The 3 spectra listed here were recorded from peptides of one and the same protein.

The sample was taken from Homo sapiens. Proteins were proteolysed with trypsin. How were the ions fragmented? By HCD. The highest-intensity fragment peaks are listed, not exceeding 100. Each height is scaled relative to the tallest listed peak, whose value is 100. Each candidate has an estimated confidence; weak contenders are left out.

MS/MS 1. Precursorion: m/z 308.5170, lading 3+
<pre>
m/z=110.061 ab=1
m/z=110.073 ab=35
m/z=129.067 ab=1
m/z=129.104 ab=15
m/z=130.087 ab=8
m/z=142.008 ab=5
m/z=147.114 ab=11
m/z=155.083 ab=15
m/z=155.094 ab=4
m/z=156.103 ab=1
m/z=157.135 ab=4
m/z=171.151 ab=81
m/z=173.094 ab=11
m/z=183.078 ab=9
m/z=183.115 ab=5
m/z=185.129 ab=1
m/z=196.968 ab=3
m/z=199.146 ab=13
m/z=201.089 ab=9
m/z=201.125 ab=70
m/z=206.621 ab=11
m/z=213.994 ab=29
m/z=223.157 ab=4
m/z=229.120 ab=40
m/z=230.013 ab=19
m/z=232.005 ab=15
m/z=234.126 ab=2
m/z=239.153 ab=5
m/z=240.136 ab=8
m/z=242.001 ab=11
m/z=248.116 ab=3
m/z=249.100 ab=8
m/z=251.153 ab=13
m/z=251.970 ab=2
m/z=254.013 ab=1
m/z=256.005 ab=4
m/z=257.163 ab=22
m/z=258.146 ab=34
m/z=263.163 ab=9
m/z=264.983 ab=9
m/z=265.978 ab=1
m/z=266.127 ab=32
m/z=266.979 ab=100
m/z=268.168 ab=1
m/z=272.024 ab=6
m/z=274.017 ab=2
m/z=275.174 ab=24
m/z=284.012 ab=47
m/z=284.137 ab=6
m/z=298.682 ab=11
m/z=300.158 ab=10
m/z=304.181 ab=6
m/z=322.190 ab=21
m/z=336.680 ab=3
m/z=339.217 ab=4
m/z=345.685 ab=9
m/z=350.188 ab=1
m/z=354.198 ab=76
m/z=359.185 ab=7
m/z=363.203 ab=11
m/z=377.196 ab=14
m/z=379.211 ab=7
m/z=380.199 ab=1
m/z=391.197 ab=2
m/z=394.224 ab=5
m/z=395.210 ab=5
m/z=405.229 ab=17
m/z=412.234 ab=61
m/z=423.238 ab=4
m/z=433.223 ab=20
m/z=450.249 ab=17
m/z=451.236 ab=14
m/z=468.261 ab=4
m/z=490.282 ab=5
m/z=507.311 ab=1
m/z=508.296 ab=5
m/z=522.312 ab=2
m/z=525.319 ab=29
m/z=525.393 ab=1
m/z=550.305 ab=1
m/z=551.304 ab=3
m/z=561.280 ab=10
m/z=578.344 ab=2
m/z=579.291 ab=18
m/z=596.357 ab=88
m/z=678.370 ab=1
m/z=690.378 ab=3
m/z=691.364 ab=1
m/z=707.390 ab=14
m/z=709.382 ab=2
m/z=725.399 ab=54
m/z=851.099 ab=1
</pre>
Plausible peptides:
1) VVEALHQK - almost certain, 99%
Ion assignments:
596.36  y5
171.15  a2
354.20  y6-H2O++
201.13  int(VE-CO)
412.23  y3
725.40  y6
229.12  int(VE)
110.07  immonium H
258.15  y2-NH3
266.13  int(HQ)
525.32  y4
275.17  y2
257.16  y2-H2O
322.19  int(ALH)
450.25  int(ALHQ)
129.10  y1-H2O
707.39  y6-H2O
451.24  int(EALH)
199.15  b2
251.15  int(LH)
147.11  y1
173.09  int(EA-CO)
298.68  y5++
206.62  y3++
363.20  y6++
300.16  int(VEA)
183.08  int(EA-H2O)
263.16  y4++
201.09  int(EA)
130.09  y1-NH3
379.21  int(LHQ)
394.22  y3-H2O
395.21  y3-NH3
508.30  y4-NH3
157.14  int(AL-CO)
223.16  int(LH-CO)
185.13  int(AL)
507.31  y4-H2O

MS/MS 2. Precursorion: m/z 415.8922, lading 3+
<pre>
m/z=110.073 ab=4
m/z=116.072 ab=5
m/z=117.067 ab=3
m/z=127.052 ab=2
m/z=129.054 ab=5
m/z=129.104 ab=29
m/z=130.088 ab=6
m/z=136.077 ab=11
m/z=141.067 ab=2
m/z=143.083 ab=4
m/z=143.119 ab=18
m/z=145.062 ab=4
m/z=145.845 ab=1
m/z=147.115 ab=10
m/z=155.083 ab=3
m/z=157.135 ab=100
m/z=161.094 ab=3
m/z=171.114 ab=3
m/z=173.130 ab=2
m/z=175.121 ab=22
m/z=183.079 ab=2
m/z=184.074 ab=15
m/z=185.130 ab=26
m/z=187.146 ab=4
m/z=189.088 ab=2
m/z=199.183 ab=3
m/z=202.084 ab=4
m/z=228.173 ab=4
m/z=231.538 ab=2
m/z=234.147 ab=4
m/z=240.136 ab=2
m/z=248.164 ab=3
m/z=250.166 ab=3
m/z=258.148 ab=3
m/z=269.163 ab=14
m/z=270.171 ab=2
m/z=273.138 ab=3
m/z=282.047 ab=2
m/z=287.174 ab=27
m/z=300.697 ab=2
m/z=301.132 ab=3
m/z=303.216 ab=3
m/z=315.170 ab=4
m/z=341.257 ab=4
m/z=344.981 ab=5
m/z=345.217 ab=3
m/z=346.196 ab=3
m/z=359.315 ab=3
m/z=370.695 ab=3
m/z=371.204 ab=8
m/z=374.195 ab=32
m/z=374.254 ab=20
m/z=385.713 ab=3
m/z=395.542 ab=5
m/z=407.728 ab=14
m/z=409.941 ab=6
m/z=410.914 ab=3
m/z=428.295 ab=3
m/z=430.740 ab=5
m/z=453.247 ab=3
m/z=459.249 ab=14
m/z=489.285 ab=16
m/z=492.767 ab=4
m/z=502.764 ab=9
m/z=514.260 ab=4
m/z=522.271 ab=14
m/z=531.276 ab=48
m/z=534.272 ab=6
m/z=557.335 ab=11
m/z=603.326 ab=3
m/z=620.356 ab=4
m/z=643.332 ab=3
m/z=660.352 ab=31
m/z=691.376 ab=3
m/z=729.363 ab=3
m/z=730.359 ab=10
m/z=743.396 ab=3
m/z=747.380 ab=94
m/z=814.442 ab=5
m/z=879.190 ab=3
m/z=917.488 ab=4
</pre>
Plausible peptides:
1) ALGSGISGNN(deam)AKR - almost certain, 98%
Ion assignments:
157.14  a2
747.38  y7
531.28  y11++
374.20  y7++
660.35  y6
185.13  b2
175.12  y1
374.25  y3
143.12  int(LG-CO)
489.29  y4
184.07  int(GSG-H2O)
522.27  y11-H2O++
459.25  y9++
730.36  y7-NH3
502.76  y10++
430.74  y8++
145.06  int(GS)
315.17  int(N(deam)AK)
917.49  y9
202.08  int(GSG)
603.33  y5
303.22  y2
258.15  int(LGS)
171.11  int(LG)
729.36  y7-H2O
117.07  int(GS-CO)
240.14  int(LGS-H2O)
127.05  int(GS-H2O)

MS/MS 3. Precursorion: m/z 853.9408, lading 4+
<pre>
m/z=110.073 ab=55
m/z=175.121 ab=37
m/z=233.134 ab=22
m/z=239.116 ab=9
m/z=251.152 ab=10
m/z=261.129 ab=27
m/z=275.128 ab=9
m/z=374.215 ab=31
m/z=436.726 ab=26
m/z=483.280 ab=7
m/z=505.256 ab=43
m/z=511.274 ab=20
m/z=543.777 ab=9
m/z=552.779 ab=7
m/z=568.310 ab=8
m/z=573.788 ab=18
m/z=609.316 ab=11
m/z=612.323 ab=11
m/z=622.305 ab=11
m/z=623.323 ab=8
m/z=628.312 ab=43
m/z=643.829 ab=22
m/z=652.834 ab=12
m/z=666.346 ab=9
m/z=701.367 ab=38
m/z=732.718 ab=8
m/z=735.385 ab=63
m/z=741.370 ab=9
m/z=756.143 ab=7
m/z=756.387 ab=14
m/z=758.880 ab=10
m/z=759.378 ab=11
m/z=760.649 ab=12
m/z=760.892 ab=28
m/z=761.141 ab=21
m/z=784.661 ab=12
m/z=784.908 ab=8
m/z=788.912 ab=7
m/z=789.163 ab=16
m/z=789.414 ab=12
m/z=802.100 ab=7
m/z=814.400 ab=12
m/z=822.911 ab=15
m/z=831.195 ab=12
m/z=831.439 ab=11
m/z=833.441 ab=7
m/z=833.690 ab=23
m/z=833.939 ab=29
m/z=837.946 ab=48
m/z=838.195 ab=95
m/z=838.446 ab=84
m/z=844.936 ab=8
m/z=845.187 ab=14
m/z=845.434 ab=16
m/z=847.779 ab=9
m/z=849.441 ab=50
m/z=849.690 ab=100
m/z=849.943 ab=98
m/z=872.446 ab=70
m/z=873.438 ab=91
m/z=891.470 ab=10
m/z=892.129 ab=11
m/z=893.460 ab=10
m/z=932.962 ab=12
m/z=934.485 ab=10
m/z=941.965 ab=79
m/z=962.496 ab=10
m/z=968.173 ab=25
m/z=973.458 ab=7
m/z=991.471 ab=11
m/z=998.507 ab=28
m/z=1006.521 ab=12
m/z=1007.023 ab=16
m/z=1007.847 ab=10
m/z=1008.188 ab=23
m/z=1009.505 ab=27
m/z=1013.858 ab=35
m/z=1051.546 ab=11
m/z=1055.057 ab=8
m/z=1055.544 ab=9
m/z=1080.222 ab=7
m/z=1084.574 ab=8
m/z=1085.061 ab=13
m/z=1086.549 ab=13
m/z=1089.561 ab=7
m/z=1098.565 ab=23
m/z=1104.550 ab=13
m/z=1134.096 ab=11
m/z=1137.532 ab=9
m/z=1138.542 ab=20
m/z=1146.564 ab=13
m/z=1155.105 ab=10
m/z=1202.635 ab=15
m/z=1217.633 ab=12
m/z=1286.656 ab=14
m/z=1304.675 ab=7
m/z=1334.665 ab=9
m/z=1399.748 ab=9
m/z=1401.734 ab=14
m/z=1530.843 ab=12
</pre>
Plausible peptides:
1) M(ox)LLHTEYSLLSLLHTQDGVVHHHGLFQDR - almost certain, 99%
Ion assignments:
849.69  precursor-NH3++++
849.94  precursor-NH3++++ iso1
838.20  precursor-CH4SO++++ iso1
873.44  y15++
838.45  precursor-CH4SO++++ iso2
941.97  y16++
872.45  y7
735.39  y6
110.07  immonium H
849.44  precursor-H2O++++
837.95  precursor-CH4SO++++
505.26  y8++
628.31  y16+++
701.37  y12++
175.12  y1
1013.86  y26+++
374.22  b3
998.51  y17++
261.13  b2
1009.51  y8
436.73  y7++
968.17  y25+++
1098.57  y19++
233.13  a2
643.83  b11-H2O++
511.27  b4
573.79  y9++
1007.02  b17++ iso1
789.16  y27++++ iso1
822.91  y14++
1202.64  b21++
1401.73  y12
1286.66  b11-H2O
1104.55  b9
1146.56  y9
1086.55  b9-H2O
789.41  y27++++ iso2
814.40  y14-NH3++
1217.63  b10
1530.84  b13
652.83  b11++
1006.52  b17++
932.96  y16-H2O++
991.47  b8
1134.10  b20++
612.32  b5
759.38  y13++ iso1
609.32  b10++
1051.55  y27+++
934.49  y24+++
1155.11  y20++
758.88  y13++
891.47  y23+++
251.15  int(LH)
893.46  b23+++
275.13  int(HH)
1399.75  b12-H2O
741.37  b6
239.12  int(HT)
543.78  b9-H2O++
847.78  b22+++
1084.57  b19++
623.32  y10++
732.72  y19+++
1055.06  y18++
802.10  b21+++
552.78  b9++
788.91  y27++++
483.28  a4
1089.56  y19-H2O++
973.46  b8-H2O
1304.68  b11
1080.22  b28+++

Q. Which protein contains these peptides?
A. Serine/threonine-protein kinase 40 (STK40, Q8N2I9).

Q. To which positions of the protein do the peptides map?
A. ALGSGISGNNAKR (19-31), MLLHTEYSLLSLLHTQDGVVHHHGLFQDR (88-116), VVEALHQK (184-191).

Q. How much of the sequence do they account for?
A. The coverage comes to 50 of 435 residues, or 11%.